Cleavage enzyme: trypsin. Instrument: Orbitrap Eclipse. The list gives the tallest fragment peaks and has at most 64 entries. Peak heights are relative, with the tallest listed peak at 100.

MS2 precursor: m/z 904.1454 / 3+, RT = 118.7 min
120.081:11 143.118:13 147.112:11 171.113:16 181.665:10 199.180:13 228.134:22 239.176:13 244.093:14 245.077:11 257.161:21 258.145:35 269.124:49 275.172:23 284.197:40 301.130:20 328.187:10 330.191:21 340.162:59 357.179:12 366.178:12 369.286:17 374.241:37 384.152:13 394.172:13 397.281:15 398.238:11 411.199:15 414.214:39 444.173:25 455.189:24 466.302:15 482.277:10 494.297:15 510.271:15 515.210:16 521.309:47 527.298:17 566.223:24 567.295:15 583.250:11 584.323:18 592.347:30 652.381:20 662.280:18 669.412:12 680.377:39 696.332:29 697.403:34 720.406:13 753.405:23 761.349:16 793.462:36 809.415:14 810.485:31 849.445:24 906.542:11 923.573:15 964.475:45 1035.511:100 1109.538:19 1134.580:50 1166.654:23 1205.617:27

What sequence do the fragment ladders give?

The precursor has m/z 904.1454 and charge 3+, which gives a neutral mass of 2709.414 Da.

The y ions, taken from the C-terminus, build up from water plus a proton (19.018):
y1 147.112: +128.094 = K
y2 275.172: +128.060 = Q
y3 374.241: +99.069 = V
y4 521.309: +147.068 = F
y5 592.347: +71.038 = A
y6 720.406: +128.059 = Q
y7 849.445: +129.039 = E
y8 964.475: +115.030 = D
y9 1035.511: +71.036 = A
y10 1134.580: +99.069 = V
y11 1205.617: +71.037 = A
From the last y ion to the whole peptide (MH+): 1504.80 = an unread stretch

From a start of one proton (1.007), the b ions read from the N-terminal end:
b2 171.113: +170.106 = a gap that could be A + V, or G + L/I
b3 284.197: +113.084 = L/I
b4 397.281: +113.084 = L/I
b6 697.403: +300.122 = a gap that could be H + Y, or N + W
b7 810.485: +113.082 = L/I
b8 923.573: +113.088 = L/I
b10 1166.654: +243.081 = a gap that could be D + Q, or E + N, or G + W

Given the precursor mass, the b ion at 1166.654 and the y ion at 1205.617 break bonds that are 339.16 apart: an unread stretch

Sequence with mass gaps: [170.106 Da]LL[300.122 Da]LL[243.081 Da][339.16 Da]AVADEQAFVQK. Any L could be I.

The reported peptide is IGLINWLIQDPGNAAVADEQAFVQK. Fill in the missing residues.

170.106 = IG (calculated 170.106)
300.122 = NW (calculated 300.122)
243.081 = QD (calculated 243.086)
339.16 = PGNA (calculated 339.154)
Total: 2709.413 Da calculated, 2709.414 Da from the precursor.

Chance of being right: 0.99
Interpreted peaks: 1035.511 y9; 340.162 PGNA internal; 1134.580 y10; 269.124 PGN internal; 521.309 y4; 964.475 y8; 284.197 b3; 680.377 b6-NH3; 414.214 INW internal; 374.241 y3; 793.462 b7-NH3; 258.145 y2-NH3; 697.403 b6; 810.485 b7; 592.347 y5; 1205.617 y11; 444.173 ADEQ internal; 849.445 y7; 275.172 y2; 1166.654 b10; 228.134 IN internal; 257.161 y2-H2O; 301.130 NW internal; 369.286 a4; 527.298 LINW internal; 171.113 b2; 494.297 b5-NH3; 923.573 b8; 411.199 PGNAA internal; 510.271 PGNAAV internal; 397.281 b4; 244.093 QD internal; 143.118 a2; 720.406 y6; 384.152 DPGN internal; 357.179 IQD internal; 669.412 a6; 120.081 imm F; 245.077 DE internal; 906.542 b8-NH3; 398.238 GLIN internal; 147.112 y1